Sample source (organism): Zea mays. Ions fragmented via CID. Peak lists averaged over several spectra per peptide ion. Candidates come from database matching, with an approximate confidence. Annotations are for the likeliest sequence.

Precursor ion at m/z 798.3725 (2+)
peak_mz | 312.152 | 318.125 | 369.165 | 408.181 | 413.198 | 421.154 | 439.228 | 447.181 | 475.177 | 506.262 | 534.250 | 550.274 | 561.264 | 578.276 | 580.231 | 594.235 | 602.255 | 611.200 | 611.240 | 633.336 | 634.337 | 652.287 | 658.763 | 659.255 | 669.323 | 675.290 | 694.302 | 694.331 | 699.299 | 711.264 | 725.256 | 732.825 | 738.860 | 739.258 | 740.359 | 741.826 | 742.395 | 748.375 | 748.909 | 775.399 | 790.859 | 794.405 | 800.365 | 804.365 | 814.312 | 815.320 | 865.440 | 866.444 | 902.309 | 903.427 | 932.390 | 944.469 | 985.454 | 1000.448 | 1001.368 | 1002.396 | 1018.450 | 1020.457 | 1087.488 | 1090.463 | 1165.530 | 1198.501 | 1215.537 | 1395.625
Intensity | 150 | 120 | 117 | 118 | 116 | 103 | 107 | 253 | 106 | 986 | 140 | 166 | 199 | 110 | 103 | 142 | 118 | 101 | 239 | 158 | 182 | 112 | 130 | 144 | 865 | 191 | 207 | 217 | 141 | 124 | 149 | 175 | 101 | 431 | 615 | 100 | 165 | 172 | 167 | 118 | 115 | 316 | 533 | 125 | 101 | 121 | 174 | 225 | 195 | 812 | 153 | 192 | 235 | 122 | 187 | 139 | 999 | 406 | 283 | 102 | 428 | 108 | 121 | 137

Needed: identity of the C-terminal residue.
It is arginine (R).

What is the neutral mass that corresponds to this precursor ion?
Mass (neutral) 1594.730 Da, computed as (m/z − 1.00728) × 2.

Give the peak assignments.
  1018.450 y8
  506.262 y4
  669.323 y5
  903.427 y7
  740.359 y6
  1165.530 y9
  675.290 b6-18
  732.825 y12-18^2
  550.274 a5
  312.152 b3-18
  1395.625 y11
  1000.448 y8-18
  318.125 int SET
  413.198 b4-18
  652.287 y5-17
  578.276 b5
  1090.463 b9
  741.826 y12^2

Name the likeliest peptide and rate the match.
ISETFDYAYPAYR (0.99)

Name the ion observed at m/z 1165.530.
m/z 1165.530 = y9; the last 9 residues (FDYAYPAYR), charge 1+.

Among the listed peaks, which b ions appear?
b5 and b9.

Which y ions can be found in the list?
y4, y5, y6, y7, y8, y9, y11 and y12.